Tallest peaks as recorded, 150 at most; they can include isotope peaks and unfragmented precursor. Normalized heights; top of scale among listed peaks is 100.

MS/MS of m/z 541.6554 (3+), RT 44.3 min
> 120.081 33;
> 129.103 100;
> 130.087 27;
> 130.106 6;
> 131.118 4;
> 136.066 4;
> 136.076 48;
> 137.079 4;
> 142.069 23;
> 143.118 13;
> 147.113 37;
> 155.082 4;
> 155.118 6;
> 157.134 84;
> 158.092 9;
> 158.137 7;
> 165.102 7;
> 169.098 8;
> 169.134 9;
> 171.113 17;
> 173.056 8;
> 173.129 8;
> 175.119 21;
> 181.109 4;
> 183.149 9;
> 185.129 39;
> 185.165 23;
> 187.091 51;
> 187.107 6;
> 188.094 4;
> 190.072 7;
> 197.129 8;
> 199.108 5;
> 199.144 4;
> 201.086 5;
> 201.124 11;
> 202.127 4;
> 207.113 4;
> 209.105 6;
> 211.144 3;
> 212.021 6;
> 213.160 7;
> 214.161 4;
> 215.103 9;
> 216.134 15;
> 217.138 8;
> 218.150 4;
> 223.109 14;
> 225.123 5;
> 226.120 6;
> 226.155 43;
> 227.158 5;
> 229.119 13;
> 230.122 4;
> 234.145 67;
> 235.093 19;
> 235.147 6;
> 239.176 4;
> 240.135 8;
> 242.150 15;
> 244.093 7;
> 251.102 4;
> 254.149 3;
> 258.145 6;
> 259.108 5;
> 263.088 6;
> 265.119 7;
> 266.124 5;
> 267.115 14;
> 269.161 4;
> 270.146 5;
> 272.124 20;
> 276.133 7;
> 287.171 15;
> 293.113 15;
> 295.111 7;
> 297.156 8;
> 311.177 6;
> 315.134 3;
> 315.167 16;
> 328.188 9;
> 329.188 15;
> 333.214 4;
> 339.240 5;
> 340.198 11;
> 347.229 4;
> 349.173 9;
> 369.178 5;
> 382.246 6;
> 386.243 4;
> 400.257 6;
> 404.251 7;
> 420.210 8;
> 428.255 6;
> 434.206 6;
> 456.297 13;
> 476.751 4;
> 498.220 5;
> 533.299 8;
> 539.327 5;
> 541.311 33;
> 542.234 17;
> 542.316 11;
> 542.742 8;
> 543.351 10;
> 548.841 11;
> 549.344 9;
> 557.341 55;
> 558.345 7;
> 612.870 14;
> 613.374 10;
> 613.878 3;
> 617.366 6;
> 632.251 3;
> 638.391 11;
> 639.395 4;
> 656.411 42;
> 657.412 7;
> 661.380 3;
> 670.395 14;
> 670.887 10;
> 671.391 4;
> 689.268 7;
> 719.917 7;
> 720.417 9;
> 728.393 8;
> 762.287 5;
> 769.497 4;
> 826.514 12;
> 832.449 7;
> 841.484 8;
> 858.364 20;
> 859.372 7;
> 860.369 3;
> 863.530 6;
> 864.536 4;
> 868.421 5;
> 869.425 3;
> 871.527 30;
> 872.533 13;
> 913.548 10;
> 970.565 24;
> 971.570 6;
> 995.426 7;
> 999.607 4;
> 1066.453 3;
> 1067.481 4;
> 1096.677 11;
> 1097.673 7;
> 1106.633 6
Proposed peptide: ALVDGAPKPLKEAVSK [very high, 99%]
Molecular formula: C73H127N19O22; Precursor error: +2.5 ppm; Intensity explained: 34%; Cleavages seen: 9 of 15; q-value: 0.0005; Neutral mass: 1621.944 Da; Stretches of unproven order: A1-L2, V3-D4, G5-A6, P7-K8, P9-K11
Interpreted peaks: 129.103: y(1)-H2O, 130.087: y(1)-NH3, 130.106: y(1)-H2O 13C, 147.113: y(1), 157.134: a(2), 158.137: a(2) 13C, 185.129: b(2), 216.134: y(2)-H2O, 226.120: int(GAP), 234.145: y(2), 235.147: y(2) 13C, 244.093: int(DGA), 258.145: y(5)-H2O++, 272.124: int(VDG), 328.188: int(LVD), 333.214: y(3), 339.240: int(KPL), 386.243: y(4)-H2O, 404.251: y(4), 533.299: y(5), 548.841: y(10)++, 549.344: y(10)++ 13C, 612.870: y(12)++, 613.374: y(12)++ 13C, 613.878: y(12)++ 13C2, 638.391: int(PLKEAV), 639.395: int(PLKEAV) 13C, 719.917: y(14)++, 720.417: y(14)++ 13C, 871.527: y(8), 872.533: y(8) 13C, 1096.677: y(10), 1097.673: y(10) 13C

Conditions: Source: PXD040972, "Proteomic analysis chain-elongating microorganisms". Proteins were cut into peptides with trypsin. MS/MS on Q Exactive, fragmentation by HCD.